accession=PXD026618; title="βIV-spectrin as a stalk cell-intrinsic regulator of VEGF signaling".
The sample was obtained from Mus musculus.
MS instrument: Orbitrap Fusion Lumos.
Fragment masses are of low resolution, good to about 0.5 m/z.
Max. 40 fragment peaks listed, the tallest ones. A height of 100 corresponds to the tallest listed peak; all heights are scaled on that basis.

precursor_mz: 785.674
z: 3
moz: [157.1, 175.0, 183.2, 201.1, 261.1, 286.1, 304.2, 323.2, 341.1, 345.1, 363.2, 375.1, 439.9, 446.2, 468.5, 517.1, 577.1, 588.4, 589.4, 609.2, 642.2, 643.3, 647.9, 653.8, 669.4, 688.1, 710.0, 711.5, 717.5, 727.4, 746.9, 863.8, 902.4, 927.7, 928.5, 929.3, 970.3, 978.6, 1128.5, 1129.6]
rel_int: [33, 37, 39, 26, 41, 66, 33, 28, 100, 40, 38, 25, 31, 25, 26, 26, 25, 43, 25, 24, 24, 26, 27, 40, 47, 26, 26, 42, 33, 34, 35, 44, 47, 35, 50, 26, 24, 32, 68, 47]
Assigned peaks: y1 175.0, y2 304.2, y3 375.1, y4 446.2, y5 517.1, y6 588.4, y7 717.5, y9 902.4, y11 1128.5, b13++ 727.4, b3-H3PO4 286.1, b2-H3PO4 or y1-H2O 157.1, y11 iso1 1129.6
Suggested sequence: SS[+79.9663]EVESAARETPEGQEAAAAER
Confidence in the match: 60%
Alternatives: S[+79.9663]SEVESAARETPEGQEAAAAER (30%)
These differ only in where the modification sits.
Taxon: Mus musculus